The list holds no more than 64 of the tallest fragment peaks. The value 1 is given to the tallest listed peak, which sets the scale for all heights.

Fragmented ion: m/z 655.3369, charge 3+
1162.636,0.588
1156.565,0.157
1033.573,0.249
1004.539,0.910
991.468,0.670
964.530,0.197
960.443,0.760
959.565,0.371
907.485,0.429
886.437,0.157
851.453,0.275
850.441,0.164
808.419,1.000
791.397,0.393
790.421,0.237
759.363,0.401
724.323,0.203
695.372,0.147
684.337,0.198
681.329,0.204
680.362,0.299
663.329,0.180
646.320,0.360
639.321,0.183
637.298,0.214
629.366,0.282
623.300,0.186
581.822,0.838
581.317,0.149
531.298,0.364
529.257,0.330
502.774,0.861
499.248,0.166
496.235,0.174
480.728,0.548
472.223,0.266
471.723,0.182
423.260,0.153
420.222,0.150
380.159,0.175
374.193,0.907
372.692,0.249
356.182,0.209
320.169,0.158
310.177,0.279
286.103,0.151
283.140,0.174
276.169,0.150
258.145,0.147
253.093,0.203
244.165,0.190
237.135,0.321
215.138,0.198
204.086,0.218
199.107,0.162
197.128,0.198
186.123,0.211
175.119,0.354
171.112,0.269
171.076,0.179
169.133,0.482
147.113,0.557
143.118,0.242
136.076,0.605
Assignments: 808.419 is y6; 1004.539 is y8; 374.193 is b3; 502.774 is y8++; 960.443 is b9; 136.076 is Imm-Y; 147.113 is y1; 480.728 is b9++; 169.133 is int. PV-CO; 907.485 is y7; 791.397 is y6-NH3; 529.257 is b10++; 237.135 is b2; 680.362 is y5; 310.177 is y2; 372.692 is b7++; 356.182 is b3-H2O; 197.128 is int. PV; 471.723 is b9-H2O++; 663.329 is y5-NH3; 499.248 is int. QQEL; 320.169 is b6-H2O++; 1156.565 is b11; 423.260 is y3; 695.372 is int. PVQQEL
Candidate: VHHPSVSTDPVQQELYK
Est. probability: 0.99
Molecular formula: C87H134N24O28; Monoisotopic mass: 1962.9799 Da; Error: +4.5 ppm; Bonds covered: 10 of 16; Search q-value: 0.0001; Order taken from the database: V1-H2, P4-S7, T8-D9, Q13-E14

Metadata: Digestion protease: trypsin.